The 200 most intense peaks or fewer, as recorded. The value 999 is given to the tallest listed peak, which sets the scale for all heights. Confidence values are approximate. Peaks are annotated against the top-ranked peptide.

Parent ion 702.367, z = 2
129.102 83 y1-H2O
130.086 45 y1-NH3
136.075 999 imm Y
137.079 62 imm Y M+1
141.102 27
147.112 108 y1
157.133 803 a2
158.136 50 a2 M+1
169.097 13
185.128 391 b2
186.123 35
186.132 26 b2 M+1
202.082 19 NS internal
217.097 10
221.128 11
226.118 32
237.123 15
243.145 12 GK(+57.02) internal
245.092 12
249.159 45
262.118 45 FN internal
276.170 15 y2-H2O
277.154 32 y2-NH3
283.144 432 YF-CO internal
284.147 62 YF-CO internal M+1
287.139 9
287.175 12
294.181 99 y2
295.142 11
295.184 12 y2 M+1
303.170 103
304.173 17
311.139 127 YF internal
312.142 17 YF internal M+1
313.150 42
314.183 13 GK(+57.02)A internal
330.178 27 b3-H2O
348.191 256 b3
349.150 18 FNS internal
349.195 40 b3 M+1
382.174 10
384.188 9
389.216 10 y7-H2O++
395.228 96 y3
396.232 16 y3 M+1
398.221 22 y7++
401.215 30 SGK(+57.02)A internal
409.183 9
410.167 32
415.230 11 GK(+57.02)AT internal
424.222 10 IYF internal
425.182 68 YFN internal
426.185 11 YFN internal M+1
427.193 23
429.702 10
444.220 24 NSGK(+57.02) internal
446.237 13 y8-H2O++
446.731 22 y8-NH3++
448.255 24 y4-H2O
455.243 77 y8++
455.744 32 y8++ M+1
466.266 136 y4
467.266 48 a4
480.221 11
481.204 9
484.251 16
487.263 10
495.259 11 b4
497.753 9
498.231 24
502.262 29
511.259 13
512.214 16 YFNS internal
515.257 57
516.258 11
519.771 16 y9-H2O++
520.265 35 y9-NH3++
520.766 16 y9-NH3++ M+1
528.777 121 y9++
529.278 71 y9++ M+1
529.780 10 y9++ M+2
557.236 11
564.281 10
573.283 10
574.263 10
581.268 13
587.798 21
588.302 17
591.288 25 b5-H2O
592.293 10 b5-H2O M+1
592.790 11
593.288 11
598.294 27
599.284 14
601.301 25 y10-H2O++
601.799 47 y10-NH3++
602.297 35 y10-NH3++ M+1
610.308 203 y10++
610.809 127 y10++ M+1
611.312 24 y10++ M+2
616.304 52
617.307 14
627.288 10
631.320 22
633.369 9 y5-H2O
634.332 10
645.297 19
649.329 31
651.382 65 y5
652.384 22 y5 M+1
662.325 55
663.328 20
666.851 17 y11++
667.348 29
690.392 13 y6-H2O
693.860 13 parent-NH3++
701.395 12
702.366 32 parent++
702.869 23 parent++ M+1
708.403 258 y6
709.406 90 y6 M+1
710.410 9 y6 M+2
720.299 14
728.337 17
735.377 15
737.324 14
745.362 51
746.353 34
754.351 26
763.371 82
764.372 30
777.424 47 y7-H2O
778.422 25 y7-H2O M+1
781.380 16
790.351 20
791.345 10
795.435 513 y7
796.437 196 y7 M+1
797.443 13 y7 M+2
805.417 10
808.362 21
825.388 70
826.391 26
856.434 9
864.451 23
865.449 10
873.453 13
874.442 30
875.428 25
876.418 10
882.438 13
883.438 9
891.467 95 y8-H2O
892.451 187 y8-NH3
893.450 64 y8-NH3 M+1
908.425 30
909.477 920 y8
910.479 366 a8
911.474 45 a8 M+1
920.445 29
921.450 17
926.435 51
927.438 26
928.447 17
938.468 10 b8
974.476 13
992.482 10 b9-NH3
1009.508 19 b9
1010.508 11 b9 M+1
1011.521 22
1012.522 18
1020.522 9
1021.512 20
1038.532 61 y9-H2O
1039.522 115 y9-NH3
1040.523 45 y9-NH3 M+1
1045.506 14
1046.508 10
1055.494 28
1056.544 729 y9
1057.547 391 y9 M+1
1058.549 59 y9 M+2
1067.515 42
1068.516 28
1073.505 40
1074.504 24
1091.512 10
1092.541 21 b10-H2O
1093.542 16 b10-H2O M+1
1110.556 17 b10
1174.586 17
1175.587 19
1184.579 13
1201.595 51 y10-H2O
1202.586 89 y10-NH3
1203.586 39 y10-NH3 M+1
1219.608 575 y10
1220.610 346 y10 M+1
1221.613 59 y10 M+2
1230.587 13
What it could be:
1. AIYFNSGK(+57.02)ATFK: 90%
PTMs: carbamidomethylation on K8
Calculated monoisotopic mass: 1402.7245 Da
Cleavages seen: 11 of 11
Precursor neutral mass: 1402.719 Da
Order not fixed by the main ion series: none

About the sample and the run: The sample originates from Flavobacterium johnsoniae UW101. Recorded for this sample: strain: UW101; extract: SDS-PAGE gel bands, trypsin digest. Protease for the digest: trypsin. These spectra were measured on Orbitrap Fusion Lumos.